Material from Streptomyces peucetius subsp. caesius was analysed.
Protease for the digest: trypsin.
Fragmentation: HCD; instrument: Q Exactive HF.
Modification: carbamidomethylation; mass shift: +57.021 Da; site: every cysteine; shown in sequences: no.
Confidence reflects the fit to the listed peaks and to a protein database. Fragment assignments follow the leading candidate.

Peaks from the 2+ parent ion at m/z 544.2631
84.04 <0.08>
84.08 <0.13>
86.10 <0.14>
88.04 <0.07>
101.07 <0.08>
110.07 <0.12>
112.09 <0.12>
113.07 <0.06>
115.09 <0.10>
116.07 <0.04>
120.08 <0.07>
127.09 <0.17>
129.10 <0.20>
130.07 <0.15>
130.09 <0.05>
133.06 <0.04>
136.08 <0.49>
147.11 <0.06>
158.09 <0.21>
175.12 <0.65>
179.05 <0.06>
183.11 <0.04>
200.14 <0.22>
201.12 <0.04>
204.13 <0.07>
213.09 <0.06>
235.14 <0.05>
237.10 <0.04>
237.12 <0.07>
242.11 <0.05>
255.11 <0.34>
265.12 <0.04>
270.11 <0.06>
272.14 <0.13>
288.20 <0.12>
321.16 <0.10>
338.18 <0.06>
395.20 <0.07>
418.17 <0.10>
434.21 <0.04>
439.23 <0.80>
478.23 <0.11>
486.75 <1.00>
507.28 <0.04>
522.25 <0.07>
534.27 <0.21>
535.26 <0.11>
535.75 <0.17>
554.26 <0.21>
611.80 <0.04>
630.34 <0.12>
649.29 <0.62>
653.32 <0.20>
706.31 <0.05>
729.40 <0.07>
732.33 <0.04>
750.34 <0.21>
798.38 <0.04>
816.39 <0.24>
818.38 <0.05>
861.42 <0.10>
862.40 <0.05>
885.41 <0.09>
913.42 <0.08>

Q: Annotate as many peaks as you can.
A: 175.12 y1 +R | 338.18 y2 +Y | 439.23 y3 +T | 554.26 y4 +D | 653.32 y5 +V | 816.39 y6 +Y | 486.75 y7(2+) +R | 272.14 b2 +DR | 534.27 b4 +YV | 649.29 b5 +D | 750.34 b6 +T | 158.09 y1-17 | 321.16 y2-17 | 798.38 y6-18 | 478.23 y7-17(2+) | 255.11 b2-17 | 418.17 b3-17 | 732.33 b6-18 | 88.04 a1 | 535.26 precursor-18(2+) | 535.75 precursor-17(2+) | 237.12 internal TY-28 | 265.12 internal TY | 112.09 Imm-R-17 | 136.08 Imm-Y

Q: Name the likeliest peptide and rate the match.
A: DRYVDTYR
P(correct): 0.99

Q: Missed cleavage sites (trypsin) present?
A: 1, on the C-terminal side of R2.

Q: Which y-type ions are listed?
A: y1, y2, y3, y4, y5, y6 and y7.

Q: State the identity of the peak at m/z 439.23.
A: The peak at m/z 439.23 is the ion y3, which here means the last 3 residues (TYR), charge 1+.

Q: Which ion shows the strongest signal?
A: That's y7(2+) at m/z 486.75, in other words the last 7 residues (RYVDTYR), charge 2+.